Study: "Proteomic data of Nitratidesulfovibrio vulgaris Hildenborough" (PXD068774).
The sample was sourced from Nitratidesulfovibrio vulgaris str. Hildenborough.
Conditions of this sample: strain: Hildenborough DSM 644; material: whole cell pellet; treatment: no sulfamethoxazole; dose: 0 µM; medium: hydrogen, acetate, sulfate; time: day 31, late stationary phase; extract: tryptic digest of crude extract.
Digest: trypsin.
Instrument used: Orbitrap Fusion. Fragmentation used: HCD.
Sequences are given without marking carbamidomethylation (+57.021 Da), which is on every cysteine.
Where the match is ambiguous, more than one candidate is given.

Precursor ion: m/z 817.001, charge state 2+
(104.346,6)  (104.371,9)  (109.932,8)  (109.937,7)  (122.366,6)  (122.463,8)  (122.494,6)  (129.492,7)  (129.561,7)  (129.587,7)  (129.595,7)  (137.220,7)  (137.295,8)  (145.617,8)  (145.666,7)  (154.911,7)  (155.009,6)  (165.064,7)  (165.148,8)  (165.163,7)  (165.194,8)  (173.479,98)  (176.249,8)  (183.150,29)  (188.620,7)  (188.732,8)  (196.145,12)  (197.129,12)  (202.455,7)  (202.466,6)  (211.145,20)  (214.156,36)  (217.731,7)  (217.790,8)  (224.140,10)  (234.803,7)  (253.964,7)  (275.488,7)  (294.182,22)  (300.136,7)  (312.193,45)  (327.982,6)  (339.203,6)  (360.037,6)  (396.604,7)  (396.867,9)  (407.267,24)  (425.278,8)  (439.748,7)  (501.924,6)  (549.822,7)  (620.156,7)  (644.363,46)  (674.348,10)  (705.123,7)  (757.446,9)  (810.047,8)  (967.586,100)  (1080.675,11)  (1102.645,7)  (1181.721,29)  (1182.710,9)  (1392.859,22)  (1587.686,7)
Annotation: a2+ (214.16) | b2-H2O+ (224.14) | int(PIT-H2O) (294.18) | int(PIT) (312.19) | b3+ (339.20) | int(LPIT) (425.28) | y6+ (644.36) | y7+ (757.45) | y9+ (967.59) | y10+ (1080.68) | y11+ (1181.72)
Peptide candidates:
#1 QLPITLPILPIASEK: 90%
Mods: none | Molecular formula: C77H133N17O21 | Theoretical neutral mass: 1631.9862 Da | Bond coverage: 6 of 14 | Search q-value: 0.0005 | Taxon: Nitratidesulfovibrio vulgaris | Residues the ladder does not order: Q1-P3, P7-I8, P10-K15